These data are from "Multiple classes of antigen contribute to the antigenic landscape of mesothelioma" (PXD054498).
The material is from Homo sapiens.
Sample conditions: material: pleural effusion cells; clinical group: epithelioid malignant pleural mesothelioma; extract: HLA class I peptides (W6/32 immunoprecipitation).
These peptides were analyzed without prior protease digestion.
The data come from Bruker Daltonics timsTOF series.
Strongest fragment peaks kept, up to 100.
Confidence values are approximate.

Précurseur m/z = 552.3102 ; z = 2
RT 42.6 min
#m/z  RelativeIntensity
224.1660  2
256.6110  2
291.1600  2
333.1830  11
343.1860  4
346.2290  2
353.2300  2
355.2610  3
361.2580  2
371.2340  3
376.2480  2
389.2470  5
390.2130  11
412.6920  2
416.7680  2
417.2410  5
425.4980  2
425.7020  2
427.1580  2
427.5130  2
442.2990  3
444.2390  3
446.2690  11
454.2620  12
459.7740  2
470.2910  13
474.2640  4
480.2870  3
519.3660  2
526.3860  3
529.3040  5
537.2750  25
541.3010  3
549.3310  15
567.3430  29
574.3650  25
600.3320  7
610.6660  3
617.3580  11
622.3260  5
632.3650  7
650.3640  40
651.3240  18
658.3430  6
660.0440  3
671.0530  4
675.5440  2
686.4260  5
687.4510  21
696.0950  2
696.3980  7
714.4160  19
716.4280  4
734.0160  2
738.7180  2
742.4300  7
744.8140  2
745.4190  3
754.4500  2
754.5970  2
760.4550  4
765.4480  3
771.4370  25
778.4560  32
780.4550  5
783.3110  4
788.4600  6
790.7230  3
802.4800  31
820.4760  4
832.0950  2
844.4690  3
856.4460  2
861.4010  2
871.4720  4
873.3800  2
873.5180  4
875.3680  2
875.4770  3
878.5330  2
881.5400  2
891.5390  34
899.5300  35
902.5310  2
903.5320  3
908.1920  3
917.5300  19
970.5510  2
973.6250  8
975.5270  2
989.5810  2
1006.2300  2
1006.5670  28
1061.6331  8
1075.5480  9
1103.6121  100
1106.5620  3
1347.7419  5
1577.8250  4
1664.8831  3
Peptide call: PDIKLFGKW
How sure: 99%
Modifications: none | Monoisotopic mass: 1102.6175 Da | Precursor mass error: -10.6 ppm | Matched intensity: 55% | Source protein: Small ribosomal subunit protein uS7 (RPS5, P46782) | Organism: Homo sapiens | Neutral mass: 1102.606 Da
Annotated peaks: 1103.61 parent | 650.36 y5 | 899.53 b8 | 891.54 y7 | 778.46 y6 | 567.34 b5 | 1006.57 y8 | 537.28 y4 | 771.44 b7 | 714.42 b6 | 549.33 b5-H2O | 470.29 internal-DIKL | 454.26 b4 | 390.21 y3 | 446.27 y7(2+) | 333.18 y2 | 696.40 b6-H2O | 686.43 a6 | 389.25 internal-KLF